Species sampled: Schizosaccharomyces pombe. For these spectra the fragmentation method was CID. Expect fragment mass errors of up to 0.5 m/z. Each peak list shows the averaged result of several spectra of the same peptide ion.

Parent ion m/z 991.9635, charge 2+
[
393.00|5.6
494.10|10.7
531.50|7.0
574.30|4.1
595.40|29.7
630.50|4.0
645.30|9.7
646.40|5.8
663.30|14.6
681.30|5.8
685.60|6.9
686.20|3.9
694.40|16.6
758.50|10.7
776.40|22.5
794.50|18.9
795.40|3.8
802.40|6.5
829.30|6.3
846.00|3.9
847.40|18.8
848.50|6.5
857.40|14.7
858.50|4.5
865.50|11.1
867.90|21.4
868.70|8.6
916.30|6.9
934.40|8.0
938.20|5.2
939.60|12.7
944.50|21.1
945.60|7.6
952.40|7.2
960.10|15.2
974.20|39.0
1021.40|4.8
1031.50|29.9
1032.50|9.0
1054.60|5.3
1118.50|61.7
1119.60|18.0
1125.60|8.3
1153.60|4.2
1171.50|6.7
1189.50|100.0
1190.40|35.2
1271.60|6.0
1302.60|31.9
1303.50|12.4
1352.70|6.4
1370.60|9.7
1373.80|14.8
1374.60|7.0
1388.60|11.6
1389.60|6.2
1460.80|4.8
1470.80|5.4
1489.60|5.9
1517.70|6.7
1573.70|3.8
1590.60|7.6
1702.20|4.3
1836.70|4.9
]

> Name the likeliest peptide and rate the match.
TFGC(cam)GSAIASSSYVTTM(ox)VK (confidence 0.99)

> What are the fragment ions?
494.10 → y4
595.40 → y5
663.30 → b7-H2O
681.30 → b7
694.40 → y6
776.40 → b8-H2O
794.50 → b8
795.40 → b8 M+1
847.40 → b9-H2O
848.50 → b9-H2O M+1
857.40 → y7
858.50 → y7 M+1
865.50 → b9
867.90 → y17 2+
934.40 → b10-H2O
944.50 → y8
945.60 → y8 M+1
952.40 → b10
1021.40 → b11-H2O
1031.50 → y9
1032.50 → y9 M+1
1118.50 → y10
1119.60 → y10 M+1
1171.50 → y11-H2O
1189.50 → y11
1190.40 → y11 M+1
1271.60 → b13-H2O
1302.60 → y12
1303.50 → y12 M+1
1370.60 → b14-H2O
1373.80 → y13
1388.60 → b14
1389.60 → b14 M+1
1460.80 → y14
1489.60 → b15
1517.70 → y15
1573.70 → b16-NH3
1590.60 → b16
1836.70 → b18